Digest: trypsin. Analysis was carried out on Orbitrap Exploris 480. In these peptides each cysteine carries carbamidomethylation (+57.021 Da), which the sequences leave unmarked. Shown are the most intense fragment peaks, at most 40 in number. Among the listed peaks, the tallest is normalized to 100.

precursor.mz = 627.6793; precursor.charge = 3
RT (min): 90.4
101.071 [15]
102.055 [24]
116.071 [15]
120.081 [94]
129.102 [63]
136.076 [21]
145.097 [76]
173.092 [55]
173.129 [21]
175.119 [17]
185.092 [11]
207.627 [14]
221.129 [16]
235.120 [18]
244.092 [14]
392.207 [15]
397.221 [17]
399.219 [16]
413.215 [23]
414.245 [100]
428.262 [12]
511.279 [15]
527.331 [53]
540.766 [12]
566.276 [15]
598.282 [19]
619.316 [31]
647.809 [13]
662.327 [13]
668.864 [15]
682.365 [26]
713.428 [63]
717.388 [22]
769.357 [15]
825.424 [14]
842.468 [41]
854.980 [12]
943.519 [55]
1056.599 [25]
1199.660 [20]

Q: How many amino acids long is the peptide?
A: Residues: 17.

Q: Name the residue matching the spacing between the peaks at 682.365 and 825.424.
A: Between the peaks lies a gap of 143.059, matching glutamate (E) with methylation, for which the residue mass is 143.058.

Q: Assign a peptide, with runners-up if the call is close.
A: TAFKPHE[+14.0157]LTESVLPAAR
Assignment confidence: 90%
Close rivals: nothing close

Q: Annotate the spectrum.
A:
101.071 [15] [?]
102.055 [24] [E immonium]
116.071 [15] [?]
120.081 [94] [F immonium]
129.102 [63] [?]
136.076 [21] [?]
145.097 [76] [a2]
173.092 [55] [b2]
173.129 [21] [?]
175.119 [17] [y1]
185.092 [11] [?]
207.627 [14] [y4^2]
221.129 [16] [?]
235.120 [18] [internal-PH]
244.092 [14] [?]
392.207 [15] [?]
397.221 [17] [y4-NH3]
399.219 [16] [?]
413.215 [23] [b7^2]
414.245 [100] [y4]
428.262 [12] [?]
511.279 [15] [b9-H2O^2]
527.331 [53] [y5]
540.766 [12] [?]
566.276 [15] [?]
598.282 [19] [?]
619.316 [31] [b11-H2O^2]
647.809 [13] [?]
662.327 [13] [?]
668.864 [15] [y12^2]
682.365 [26] [b6]
713.428 [63] [y7]
717.388 [22] [y13^2]
769.357 [15] [?]
825.424 [14] [b7]
842.468 [41] [y8]
854.980 [12] [y15^2]
943.519 [55] [y9]
1056.599 [25] [y10]
1199.660 [20] [y11]

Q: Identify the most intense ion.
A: m/z 414.245 is y4: the last 4 residues (PAAR), charge 1+.

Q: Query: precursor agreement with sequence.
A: The calculated m/z is 627.6791, so the error is +0.3 ppm.

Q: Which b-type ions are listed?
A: b2, b6 and b7.